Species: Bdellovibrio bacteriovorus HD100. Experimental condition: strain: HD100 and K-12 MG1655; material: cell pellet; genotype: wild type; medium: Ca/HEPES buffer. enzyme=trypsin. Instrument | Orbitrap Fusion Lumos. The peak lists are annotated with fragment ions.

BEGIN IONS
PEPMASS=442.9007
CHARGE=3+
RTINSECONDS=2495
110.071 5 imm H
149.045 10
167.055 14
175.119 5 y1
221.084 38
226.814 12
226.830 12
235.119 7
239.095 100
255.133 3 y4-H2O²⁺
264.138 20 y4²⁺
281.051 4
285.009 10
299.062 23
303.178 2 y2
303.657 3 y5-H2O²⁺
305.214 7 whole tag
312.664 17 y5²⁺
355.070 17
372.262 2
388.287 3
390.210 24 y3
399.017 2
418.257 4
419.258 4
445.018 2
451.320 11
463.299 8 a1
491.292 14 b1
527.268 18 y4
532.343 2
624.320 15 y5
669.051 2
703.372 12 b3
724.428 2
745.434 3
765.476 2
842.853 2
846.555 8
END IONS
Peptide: (+304.21)-WPDPHSQR
P(correct): 99%
PTMs: a TMTpro tag on the N-terminus
Elemental formula: C53[13C]7H88N16[15N]2O16
Theoretical neutral mass: 1325.6801 Da
Intensity explained: 34%
Bonds covered: 6 of 7
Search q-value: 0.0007
From protein: Putative NAD(FAD)-dependent dehydrogenases (Bd1435, Q6MN28)
Residues: 398-405
Organism: Bdellovibrio bacteriovorus
Observed mass: 1325.680 Da